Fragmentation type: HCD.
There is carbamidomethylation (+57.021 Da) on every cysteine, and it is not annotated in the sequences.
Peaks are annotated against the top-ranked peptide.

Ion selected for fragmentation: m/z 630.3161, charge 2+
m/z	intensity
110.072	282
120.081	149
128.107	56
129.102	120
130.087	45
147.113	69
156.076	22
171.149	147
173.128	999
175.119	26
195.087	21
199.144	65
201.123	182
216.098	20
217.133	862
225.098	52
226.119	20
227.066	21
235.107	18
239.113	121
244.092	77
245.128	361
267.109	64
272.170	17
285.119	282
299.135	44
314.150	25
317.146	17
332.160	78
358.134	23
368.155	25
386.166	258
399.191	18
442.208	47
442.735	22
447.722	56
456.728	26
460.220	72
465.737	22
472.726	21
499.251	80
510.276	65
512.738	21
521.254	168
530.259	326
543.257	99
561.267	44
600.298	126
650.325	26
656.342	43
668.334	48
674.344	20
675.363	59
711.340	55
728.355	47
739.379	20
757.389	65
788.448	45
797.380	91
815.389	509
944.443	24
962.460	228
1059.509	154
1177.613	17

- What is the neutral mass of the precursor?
  The neutral mass is 1258.618 Da, from (m/z − 1.00728) × 2.

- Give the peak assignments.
  285.12 y2; 386.17 y3; 499.25 y4; 600.30 y5; 728.36 y6; 815.39 y7; 962.46 y8; 1059.51 y9; 530.26 y9++; 201.12 b2; 267.11 y2-H2O; 368.16 y3-H2O; 797.38 y7-H2O; 399.19 y7-H2O++; 944.44 y8-H2O; 472.73 y8-H2O++; 521.25 y9-H2O++; 173.13 a2; 216.10 SQ internal; 217.13 PF-CO internal; 235.11 FS internal; 239.11 TH internal; 245.13 PF internal; 299.14 SQT-H2O internal; 314.15 PFS-H2O internal; 317.15 SQT internal; 332.16 PFS internal; 460.22 PFSQ internal; 561.27 PFSQT internal; 110.07 immonium H; 120.08 immonium F

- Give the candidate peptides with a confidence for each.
  TVPFSQTITHE
Match confidence: high

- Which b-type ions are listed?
  b2.

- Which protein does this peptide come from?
  Cerberus (CER1, O95813), residues 164 to 174.